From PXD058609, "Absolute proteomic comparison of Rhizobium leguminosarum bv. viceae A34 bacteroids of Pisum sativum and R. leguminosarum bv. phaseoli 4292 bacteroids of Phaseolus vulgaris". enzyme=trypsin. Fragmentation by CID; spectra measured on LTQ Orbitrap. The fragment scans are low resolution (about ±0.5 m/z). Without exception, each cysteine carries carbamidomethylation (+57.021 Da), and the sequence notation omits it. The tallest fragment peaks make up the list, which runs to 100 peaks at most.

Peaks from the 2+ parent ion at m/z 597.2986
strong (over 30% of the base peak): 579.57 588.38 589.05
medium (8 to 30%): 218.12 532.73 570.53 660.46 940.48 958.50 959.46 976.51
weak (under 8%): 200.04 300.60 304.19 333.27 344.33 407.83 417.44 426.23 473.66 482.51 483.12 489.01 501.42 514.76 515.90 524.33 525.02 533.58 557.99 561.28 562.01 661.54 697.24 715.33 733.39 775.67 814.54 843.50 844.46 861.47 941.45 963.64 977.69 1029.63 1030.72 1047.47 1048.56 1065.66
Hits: {"ETMGDKAKDAK": "99%"}
Precursor mass error: +5.7 ppm; Explained intensity: 45%; Backbone bonds with an ion: 6 of 10; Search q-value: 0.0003; Measured neutral mass: 1192.583 Da
Assigned peaks: 218.12 = y2, 333.27 = y3, 660.46 = y6, 482.51 = y9++, 532.73 = y10++, 733.39 = b7, 861.47 = b8, 976.51 = b9, 715.33 = b7-H2O, 843.50 = b8-H2O, 958.50 = b9-H2O, 1029.63 = b10-H2O, 588.38 = precursor-H2O++, 661.54 = y6 isotope, 977.69 = b9 isotope, 1030.72 = b10-H2O isotope